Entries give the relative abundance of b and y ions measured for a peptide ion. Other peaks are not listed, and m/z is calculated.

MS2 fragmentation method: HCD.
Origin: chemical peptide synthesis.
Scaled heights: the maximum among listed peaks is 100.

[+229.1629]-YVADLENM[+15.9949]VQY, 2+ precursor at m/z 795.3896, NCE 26
182.081=5 y1
310.140=36 y2
409.208=8 y3
492.302=10 b2
563.339=13 b3
670.286=5 y5
678.366=46 b4
791.450=67 b5
920.493=95 b6
1034.536=67 b7
1181.571=97 b8
1280.639=100 b9

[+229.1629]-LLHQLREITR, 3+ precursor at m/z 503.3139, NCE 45
175.119=91 y1
276.167=12 y2
297.202=12 b3^2
337.701=1 y5^2
343.254=97 b1
361.232=16 b4^2
389.251=21 y3
394.243=3 y6^2
417.774=1 b5^2
456.338=100 b2
458.272=4 y7^2
495.824=9 b6^2
518.293=36 y4
526.802=7 y8^2
560.345=7 b7^2
583.344=6 y9^2
593.397=30 b3
674.394=1 y5
721.456=4 b4
834.540=3 b5
915.537=1 y7

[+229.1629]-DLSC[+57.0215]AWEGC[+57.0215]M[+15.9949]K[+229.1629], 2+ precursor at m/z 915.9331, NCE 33
345.197=100 b1
376.276=43 y1
458.281=50 b2
523.311=6 y2
545.313=43 b3
683.342=5 y3
705.344=51 b4
740.363=21 y4
776.381=67 b5
869.406=16 y5
962.460=35 b6
1055.485=9 y6
1091.503=42 b7
1126.522=5 y7
1148.524=11 b8
1286.553=3 y8
1308.555=11 b9
1373.585=3 y9

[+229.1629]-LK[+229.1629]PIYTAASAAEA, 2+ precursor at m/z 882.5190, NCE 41
219.098=3 y2
290.135=2 y3
343.254=17 b1
587.884=100 b6^2
623.402=83 b7^2
658.921=48 b8^2
700.512=35 b2
702.437=18 b9^2
737.955=1 b10^2
797.565=3 b3
910.649=8 b4
1073.712=6 b5
1174.760=3 b6
1245.797=2 b7
1316.834=1 b8

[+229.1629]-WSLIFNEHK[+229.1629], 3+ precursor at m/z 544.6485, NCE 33
257.171=94 y2^2
321.692=16 y3^2
376.276=100 y1
378.714=31 y4^2
416.250=7 b1
452.248=33 y5^2
503.282=23 b2
508.790=4 y6^2
513.335=92 y2
565.332=2 y7^2
608.848=6 y8^2
616.366=83 b3
628.835=11 b8^2
642.377=23 y3
729.450=93 b4
756.420=25 y4
876.518=26 b5
903.489=11 y5
990.561=13 b6
1119.604=15 b7

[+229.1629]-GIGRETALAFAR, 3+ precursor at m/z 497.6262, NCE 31
175.119=100 y1
246.156=4 y2
307.203=28 b4^2
371.724=14 b5^2
393.224=20 y3
400.276=8 b2
422.248=5 b6^2
457.766=5 b7^2
464.262=50 y4
514.309=15 b8^2
549.827=78 b9^2
577.346=32 y5
623.361=74 b10^2
648.383=22 y6
658.880=58 b11^2
749.430=19 y7
878.473=13 y8

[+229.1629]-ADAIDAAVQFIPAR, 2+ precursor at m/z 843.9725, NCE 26
175.119=23 y1
301.207=25 b1
343.209=50 y3
416.234=82 b2
456.293=10 y4
487.271=20 b3
600.355=30 b4
715.382=100 b5
731.420=13 y6
786.419=12 b6
857.457=20 b7
901.525=11 y8
972.562=61 y9
1084.584=12 b9
1087.589=17 y10
1200.674=8 y11
1231.652=6 b10
1271.711=21 y12
1344.736=15 b11
1386.738=7 y13

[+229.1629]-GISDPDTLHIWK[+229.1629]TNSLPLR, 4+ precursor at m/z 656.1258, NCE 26
175.119=10 y1
385.256=5 y3
400.276=3 b2
487.308=5 b3
531.986=31 y11^3
569.680=3 y12^3
579.364=18 y8^2
583.306=28 b9^2
585.372=5 y5
602.335=100 b4
608.014=5 b12^3
639.848=10 b10^2
672.404=100 y9^2
674.056=56 y15^3
699.415=5 y6
708.721=3 b15^3
728.945=74 y10^2
746.416=3 b16^3
797.475=54 y11^2
800.462=10 y7
814.414=26 b6
854.017=8 y12^2
904.541=5 y13^2
915.462=21 b7
962.054=3 y14^2
1028.546=28 b8

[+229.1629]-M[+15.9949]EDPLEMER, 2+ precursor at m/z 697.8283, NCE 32
175.119=20 y1
304.162=1 y2
377.206=2 b1
435.202=11 y3
506.248=2 b2
621.275=24 b3
718.328=1 b4
774.381=100 y6
831.412=3 b5
889.408=4 y7
960.455=6 b6
1018.451=5 y8
1091.495=1 b7
1220.538=2 b8

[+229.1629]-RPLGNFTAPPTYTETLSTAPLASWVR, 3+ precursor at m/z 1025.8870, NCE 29
175.119=18 y1
386.271=12 b1
508.298=12 b7^2
543.817=24 b8^2
547.299=6 y4
592.343=18 b9^2
618.336=6 y5
691.393=18 b11^2
772.925=12 b12^2
823.449=12 b13^2
828.473=71 y7
887.970=29 b14^2
899.510=29 y8
938.494=29 b15^2
995.036=24 b16^2
995.518=53 y18^2
1000.557=35 y9
1015.589=12 b7
1038.552=12 b17^2
1086.626=71 b8
1087.589=100 y10
1200.674=29 y11
1301.721=24 y12
1430.764=12 y13
1531.812=12 y14

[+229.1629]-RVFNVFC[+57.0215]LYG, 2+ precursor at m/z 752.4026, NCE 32
239.103=14 y2
352.187=1 y3
386.271=2 b1
423.263=7 b5^2
496.798=15 b6^2
512.217=2 y4
576.813=100 b7^2
632.408=2 b3
633.355=55 b8^2
714.887=21 b9^2
746.451=4 b4
845.519=7 b5
992.588=11 b6
1152.619=12 b7
1265.703=13 b8

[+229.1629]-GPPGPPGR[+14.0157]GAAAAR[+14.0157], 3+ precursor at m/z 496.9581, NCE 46
189.135=59 y1
260.172=2 y2
287.192=60 b1
331.209=3 y3
384.244=25 b2
402.246=8 y4
427.751=2 y9^2
473.283=7 y5
476.278=4 y10^2
481.297=2 b3
504.789=5 y11^2
530.305=29 y6
538.319=100 b4
544.314=3 b10^2
553.315=7 y12^2
579.833=10 b11^2
601.841=10 y13^2
615.351=5 b12^2
789.446=2 b7

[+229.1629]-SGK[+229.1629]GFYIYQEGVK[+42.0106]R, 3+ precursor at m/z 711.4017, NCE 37
175.119=69 y1
317.202=14 b1
345.224=11 y2
366.244=8 b3^2
374.224=5 b2
394.755=13 b4^2
444.293=3 y3
468.289=55 b5^2
501.314=59 y4
549.821=100 b6^2
606.363=66 b7^2
630.357=18 y5
687.895=29 b8^2
731.482=2 b3
751.924=23 b9^2
758.416=18 y6
788.503=2 b4
816.445=16 b10^2
844.956=22 b11^2
879.991=3 y12^2
894.490=6 b12^2
908.501=9 y13^2
921.479=37 y7
935.571=5 b5
979.543=8 b13^2
1034.563=15 y8
1098.635=7 b6
1197.626=9 y9
1211.719=4 b7
1344.695=3 y10
1374.782=1 b8
1401.716=6 y11